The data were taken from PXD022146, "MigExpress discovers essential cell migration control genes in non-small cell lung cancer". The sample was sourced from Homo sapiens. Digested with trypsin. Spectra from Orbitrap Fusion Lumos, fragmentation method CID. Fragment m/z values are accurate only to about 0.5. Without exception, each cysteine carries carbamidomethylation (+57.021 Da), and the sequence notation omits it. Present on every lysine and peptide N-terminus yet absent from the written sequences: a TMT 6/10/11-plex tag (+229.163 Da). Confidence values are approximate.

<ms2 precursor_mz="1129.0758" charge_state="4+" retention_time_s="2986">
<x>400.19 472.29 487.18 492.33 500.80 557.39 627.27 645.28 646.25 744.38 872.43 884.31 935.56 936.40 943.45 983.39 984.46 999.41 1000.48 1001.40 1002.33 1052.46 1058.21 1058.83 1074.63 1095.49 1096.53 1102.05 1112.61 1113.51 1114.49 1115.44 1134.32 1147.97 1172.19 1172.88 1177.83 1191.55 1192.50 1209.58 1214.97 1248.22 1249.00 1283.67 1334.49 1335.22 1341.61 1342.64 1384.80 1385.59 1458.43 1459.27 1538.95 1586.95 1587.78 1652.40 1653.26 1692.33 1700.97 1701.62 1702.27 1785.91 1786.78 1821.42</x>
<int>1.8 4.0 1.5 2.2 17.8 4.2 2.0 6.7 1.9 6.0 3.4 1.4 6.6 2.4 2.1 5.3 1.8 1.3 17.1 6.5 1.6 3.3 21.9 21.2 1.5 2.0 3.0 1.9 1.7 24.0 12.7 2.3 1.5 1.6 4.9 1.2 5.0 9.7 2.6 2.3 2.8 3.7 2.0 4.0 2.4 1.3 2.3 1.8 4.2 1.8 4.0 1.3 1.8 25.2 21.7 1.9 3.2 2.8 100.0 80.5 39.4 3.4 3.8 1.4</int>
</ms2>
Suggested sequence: AVSTGVQAGIPMPCFTTALSFYDGYRHEMLPASLIQAQR (confidence 99%)
Modifications: only the fixed ones | Molecular formula: C198[13C]4H315N52[15N]O58S3 | Theoretical neutral mass: 4512.2595 Da | Mass error: +3.2 ppm | Explained intensity: 51% | Protein match: 6-phosphogluconate dehydrogenase, decarboxylating (PGD, P52209) | Protein positions: 409-447 | Species: Homo sapiens | Measured neutral mass: 4512.274 Da | Order taken from the database: A1-V2, T4-G5, P11-M12, P13-C14, S20-D23, G24-L30, P31-R39
Annotated peaks:
- b2, 400.19
- b3, 487.18
- y9²⁺, 492.33
- b9²⁺, 500.80
- b5-H2O, 627.27
- b5, 645.28
- b5 M+1, 646.25
- b6, 744.38
- b7, 872.43
- y16²⁺, 935.56
- b8, 943.45
- b9, 1000.48
- b9 M+1, 1001.40
- b10, 1113.51
- b10 M+1, 1114.49
- y20²⁺, 1191.55
- y11-H2O, 1209.58
- y21²⁺, 1248.22
- y22²⁺, 1283.67
- b12, 1341.61
- b12 M+1, 1342.64
- y24²⁺, 1384.80
- y25²⁺, 1458.43
- y27²⁺, 1586.95
- y29²⁺, 1700.97
- y31²⁺, 1785.91